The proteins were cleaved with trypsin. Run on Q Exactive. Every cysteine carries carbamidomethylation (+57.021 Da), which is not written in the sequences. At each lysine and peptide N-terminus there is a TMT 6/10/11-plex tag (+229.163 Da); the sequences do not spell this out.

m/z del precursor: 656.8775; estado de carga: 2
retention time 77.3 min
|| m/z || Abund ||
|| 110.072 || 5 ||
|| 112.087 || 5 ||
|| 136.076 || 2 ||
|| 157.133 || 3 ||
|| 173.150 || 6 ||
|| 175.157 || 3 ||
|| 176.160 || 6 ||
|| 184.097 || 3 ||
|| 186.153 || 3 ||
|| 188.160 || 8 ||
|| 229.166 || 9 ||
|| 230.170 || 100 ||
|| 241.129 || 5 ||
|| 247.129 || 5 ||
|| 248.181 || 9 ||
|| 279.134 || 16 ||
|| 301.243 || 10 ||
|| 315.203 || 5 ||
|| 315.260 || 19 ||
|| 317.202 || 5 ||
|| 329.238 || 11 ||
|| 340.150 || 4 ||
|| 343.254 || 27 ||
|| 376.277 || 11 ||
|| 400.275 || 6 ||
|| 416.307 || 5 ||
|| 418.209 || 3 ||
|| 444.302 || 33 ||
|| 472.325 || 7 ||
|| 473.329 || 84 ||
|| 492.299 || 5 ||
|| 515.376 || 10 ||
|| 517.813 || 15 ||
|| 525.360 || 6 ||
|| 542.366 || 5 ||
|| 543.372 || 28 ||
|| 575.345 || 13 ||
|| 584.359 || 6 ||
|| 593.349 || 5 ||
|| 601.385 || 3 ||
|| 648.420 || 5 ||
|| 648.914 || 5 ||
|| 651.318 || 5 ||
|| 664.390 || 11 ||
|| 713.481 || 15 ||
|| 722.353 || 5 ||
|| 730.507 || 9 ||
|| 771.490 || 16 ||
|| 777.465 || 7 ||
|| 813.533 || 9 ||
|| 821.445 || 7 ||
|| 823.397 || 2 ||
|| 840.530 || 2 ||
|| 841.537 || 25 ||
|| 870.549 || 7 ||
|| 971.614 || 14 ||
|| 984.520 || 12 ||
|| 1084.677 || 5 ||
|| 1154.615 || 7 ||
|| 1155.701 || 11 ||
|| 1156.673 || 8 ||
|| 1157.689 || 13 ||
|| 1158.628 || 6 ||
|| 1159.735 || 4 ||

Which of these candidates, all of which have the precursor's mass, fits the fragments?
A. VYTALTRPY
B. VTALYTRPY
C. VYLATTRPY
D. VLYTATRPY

VYTALTRPY, option A. b and y ions that find a matching peak: 9 for A, 5 for B, 7 for C and 5 for D.

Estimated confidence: 99%
Peak identities: 279.134 -> y2, 821.445 -> y7, 984.520 -> y8, 329.238 -> b1, 492.299 -> b2, 593.349 -> b3, 664.390 -> b4, 777.465 -> b5, 517.813 -> b7²⁺, 418.209 -> y3-NH3, 575.345 -> b3-H2O, 301.243 -> a1, 112.087 -> immonium R-NH3, 136.076 -> immonium Y, 230.170 -> whole tag